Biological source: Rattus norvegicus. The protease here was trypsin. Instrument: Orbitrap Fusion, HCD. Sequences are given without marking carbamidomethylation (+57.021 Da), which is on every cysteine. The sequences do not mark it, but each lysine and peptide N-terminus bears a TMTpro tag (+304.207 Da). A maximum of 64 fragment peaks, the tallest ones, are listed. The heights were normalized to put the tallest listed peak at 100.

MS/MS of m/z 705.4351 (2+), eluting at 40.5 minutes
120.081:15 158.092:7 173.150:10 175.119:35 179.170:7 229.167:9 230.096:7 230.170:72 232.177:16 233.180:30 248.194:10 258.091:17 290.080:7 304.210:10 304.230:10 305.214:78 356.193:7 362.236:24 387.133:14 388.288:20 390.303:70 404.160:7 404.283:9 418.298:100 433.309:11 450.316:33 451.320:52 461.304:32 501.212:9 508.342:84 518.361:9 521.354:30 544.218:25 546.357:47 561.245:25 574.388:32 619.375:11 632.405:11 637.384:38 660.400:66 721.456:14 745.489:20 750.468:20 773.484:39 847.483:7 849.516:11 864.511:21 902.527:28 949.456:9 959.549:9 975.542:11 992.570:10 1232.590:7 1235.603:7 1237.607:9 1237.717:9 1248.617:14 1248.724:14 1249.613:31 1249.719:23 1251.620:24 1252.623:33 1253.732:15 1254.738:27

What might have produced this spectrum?
LQNLEGK
Confidence: 99%
Could also be: n/a

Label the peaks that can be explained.
305.214 → tag ion
356.193 → internal QNL
390.303 → a1
418.298 → b1
433.309 → y1-H2O
451.320 → y1
508.342 → y2
518.361 → a2
546.357 → b2
619.375 → y3-H2O
632.405 → a3
637.384 → y3
660.400 → b3
745.489 → a4
750.468 → y4
773.484 → b4
847.483 → y5-NH3
864.511 → y5
902.527 → b5
959.549 → b6
975.542 → y6-NH3
992.570 → y6

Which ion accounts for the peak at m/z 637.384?
m/z 637.384, ion y3, the last 3 residues (EGK), charge 1+.